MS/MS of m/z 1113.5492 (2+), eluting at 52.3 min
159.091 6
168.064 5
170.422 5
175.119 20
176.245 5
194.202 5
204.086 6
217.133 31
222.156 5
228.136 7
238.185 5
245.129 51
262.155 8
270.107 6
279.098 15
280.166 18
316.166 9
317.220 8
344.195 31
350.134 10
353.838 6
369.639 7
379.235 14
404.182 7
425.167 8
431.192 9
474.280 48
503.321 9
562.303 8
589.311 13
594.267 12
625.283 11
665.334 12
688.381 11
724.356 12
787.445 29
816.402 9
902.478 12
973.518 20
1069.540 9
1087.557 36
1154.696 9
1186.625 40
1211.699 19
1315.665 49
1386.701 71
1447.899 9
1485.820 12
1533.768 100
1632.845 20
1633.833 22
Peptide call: YDAPFVFAEVNADVVDWIR (0.99)
Modifications: none; Chemical formula: C105H148N24O30; Calculated mass: 2225.0793 Da; Explained intensity: 71%; Cleavages seen: 15 of 18; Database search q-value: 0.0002; From protein: Protein-glutamine gamma-glutamyltransferase 2 (TGM2, A0A0B8RZZ6); Location: 388-406; Species: Sus scrofa; Order not fixed by the main ion series: Y1-D2, P4-F5, W17-I18
Annotated peaks: 159.091 immonium W | 175.119 y1 | 217.133 PF-CO internal | 245.129 PF internal | 279.098 b2 | 316.166 APF internal | 344.195 PFV internal | 350.134 b3 | 431.192 DAPF internal | 474.280 y3 | 562.303 PFVFA internal | 589.311 y4 | 688.381 y5 | 787.445 y6 | 902.478 y7 | 973.518 y8 | 1069.540 y9-H2O | 1087.557 y9 | 1186.625 y10 | 1315.665 y11 | 1386.701 y12 | 1533.768 y13 | 1632.845 y14

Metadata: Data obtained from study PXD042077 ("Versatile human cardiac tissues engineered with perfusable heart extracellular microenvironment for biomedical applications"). Sample from Sus scrofa domesticus. Porcine hearts decellularized and processed to ECM hydrogel; bottom-up proteomics digestion; LC-MS/MS on Q Exactive HF. Sample conditions: material: decellularized heart extracellular matrix hydrogel. Digested with trypsin. Instrument used: Q Exactive HF. Fragmentation used: HCD.